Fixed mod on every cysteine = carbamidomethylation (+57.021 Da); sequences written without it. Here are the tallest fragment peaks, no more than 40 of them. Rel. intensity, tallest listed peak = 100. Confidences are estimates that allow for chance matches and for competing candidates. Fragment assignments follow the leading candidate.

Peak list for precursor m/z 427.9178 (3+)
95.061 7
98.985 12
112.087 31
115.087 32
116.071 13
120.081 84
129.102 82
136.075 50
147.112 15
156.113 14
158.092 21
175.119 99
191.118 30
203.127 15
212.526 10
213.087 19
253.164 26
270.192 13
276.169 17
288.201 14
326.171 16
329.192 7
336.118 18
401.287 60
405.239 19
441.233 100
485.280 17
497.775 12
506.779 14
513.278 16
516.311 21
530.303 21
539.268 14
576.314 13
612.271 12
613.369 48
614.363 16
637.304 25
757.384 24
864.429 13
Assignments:
175.119 → y(1)+
288.201 → y(2)+
401.287 → y(3)+
516.311 → y(4)+
613.369 → y(5)+
506.779 → y(8)++
270.192 → b(2)+
513.278 → b(4)+
441.233 → b(7)++
497.775 → b(8)++
158.092 → y(1)-NH3+
576.314 → y(9)-NH3++
253.164 → b(2)-NH3+
864.429 → b(7)-NH3+
485.280 → a(4)+
213.087 → int(PD)
326.171 → int(PDI)
112.087 → imm R-NH3
Match: IRNERPDIIR (almost certain, 99%)
Theoretical neutral mass: 1280.7313 Da
Precursor mass error: +0.2 ppm
Explained intensity: 51%
Cleavages seen: 7 of 9
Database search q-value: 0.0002
Residues whose order the peaks leave open: I1-R2, N3-E4

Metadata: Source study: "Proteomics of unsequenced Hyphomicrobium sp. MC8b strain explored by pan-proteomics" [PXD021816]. The origin of the sample is Hyphomicrobium sp. MC8b. Sample conditions: strain: MC8b; material: cells; medium: mineral minimal medium; time: exponential phase; genome: PRJEB40967. The protease used was trypsin. Acquired on Q Exactive HF.